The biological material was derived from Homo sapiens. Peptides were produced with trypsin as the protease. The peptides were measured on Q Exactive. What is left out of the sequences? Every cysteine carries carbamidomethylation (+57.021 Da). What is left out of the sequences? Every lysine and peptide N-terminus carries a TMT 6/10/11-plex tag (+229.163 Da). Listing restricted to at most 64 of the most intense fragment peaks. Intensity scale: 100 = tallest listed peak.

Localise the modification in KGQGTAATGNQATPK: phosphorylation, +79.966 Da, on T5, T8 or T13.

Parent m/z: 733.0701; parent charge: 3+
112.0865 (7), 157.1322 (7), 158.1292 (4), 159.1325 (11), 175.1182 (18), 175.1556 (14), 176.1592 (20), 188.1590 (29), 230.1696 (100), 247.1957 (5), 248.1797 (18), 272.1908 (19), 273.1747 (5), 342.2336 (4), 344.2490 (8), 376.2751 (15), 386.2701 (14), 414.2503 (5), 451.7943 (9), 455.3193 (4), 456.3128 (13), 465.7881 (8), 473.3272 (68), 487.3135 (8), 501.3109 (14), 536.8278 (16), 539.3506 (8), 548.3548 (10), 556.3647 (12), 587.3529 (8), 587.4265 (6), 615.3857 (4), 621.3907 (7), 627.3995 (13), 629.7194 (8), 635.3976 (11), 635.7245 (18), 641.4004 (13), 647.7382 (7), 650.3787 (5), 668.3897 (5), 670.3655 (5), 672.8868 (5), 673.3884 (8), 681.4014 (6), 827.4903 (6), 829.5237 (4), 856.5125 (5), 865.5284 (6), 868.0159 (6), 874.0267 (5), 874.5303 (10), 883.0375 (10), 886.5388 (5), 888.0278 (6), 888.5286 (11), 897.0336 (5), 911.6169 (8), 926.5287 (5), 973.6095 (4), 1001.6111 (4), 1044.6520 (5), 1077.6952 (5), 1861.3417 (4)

The site that agrees with b8++ at 587.3529 and b10++ at 672.8868 is T13 and not T8. The ion evidence from b5++ at 465.7881, b6++ at 501.3109 and b7++ at 536.8278 matches a modified T13 and not a modification on T5. Answer: T13 (KGQGTAATGNQAT[+79.9663]PK).

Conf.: very high
Fragment matches: 376.2751 = y1+, 473.3272 = y2+, 587.4265 = b1+, 829.5237 = b4+, 465.7881 = b5++, 1001.6111 = b6+, 501.3109 = b6++, 536.8278 = b7++, 587.3529 = b8++, 672.8868 = b10++, 455.3193 = y2-H2O+, 556.3647 = y3-H3PO4+, 627.3995 = y4-H3PO4+, 926.5287 = y7-H3PO4+, 230.1696 = cleaved tag, 673.3884 = b10++ isotope